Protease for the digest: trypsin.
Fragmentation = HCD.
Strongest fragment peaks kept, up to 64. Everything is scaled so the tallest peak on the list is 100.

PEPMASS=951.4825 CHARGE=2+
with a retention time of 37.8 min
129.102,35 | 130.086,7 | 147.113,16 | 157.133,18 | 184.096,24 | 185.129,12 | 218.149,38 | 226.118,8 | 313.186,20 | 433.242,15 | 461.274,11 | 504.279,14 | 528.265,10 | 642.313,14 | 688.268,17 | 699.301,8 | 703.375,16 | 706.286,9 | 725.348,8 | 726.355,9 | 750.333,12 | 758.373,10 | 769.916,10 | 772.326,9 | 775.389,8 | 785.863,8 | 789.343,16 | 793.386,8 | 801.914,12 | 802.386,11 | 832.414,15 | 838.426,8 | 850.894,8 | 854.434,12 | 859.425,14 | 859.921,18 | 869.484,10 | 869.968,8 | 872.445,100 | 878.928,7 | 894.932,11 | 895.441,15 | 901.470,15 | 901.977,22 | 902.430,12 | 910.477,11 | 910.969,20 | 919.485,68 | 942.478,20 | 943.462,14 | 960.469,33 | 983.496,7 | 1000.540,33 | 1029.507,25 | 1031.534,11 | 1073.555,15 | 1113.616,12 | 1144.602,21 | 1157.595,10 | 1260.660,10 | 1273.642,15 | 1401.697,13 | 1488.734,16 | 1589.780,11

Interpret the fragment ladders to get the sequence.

The precursor sits at m/z 951.4825 with charge 2+, so the neutral mass is 1900.950 Da.

Starting from water plus a proton (19.018), the y series reads from the C-terminus:
y1 147.113: +128.095 = K
y2 218.149: +71.036 = A
y4 433.242: +215.093 = a gap consistent with N + T, or Q + S
y5 504.279: +71.037 = A
y7 703.375: +199.096 = a gap consistent with A + Q
y8 832.414: +129.039 = E
y9 960.469: +128.055 = Q
y10 1073.555: +113.086 = L/I
y11 1144.602: +71.047 = A
y12 1273.642: +129.040 = E
y13 1401.697: +128.055 = Q
y14 1488.734: +87.037 = S
y15 1589.780: +101.046 = T
The whole peptide (MH+) lies 312.18 above the last y ion, matching an unresolved gap

With a proton (1.007) as the starting point, the b ladder from the N-terminus reads:
b2 185.129: +184.122 = a gap consistent with A + L/I
b3 313.186: +128.057 = Q
b(n) 758.373: +445.187 = an unresolved gap
b(n) 942.478: +184.105 = a gap consistent with A + L/I

Together the steps give (184.122 Da)QTSQEALQE(199.096 Da)A(215.093 Da)AK, with each open stretch written as its mass. Leu and Ile weigh the same, so both are written L.

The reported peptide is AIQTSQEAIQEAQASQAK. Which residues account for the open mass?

184.122 = AI (calculated 184.121)
199.096 = AQ (calculated 199.096)
215.093 = SQ (calculated 215.091)
Total: 1900.949 Da calculated, 1900.950 Da from the precursor.

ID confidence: 99%
Fragment annotation: 129.102 (y1-H2O), 130.086 (y1-NH3), 147.113 (y1), 157.133 (a2), 185.129 (b2), 218.149 (y2), 313.186 (b3), 433.242 (y4), 504.279 (y5), 703.375 (y7), 758.373 (b7), 832.414 (y8), 859.425 (y16(2+)), 859.921 (y16(2+) iso1), 942.478 (b9), 943.462 (y9-NH3), 960.469 (y9), 1073.555 (y10), 1144.602 (y11), 1273.642 (y12), 1401.697 (y13), 1488.734 (y14), 1589.780 (y15)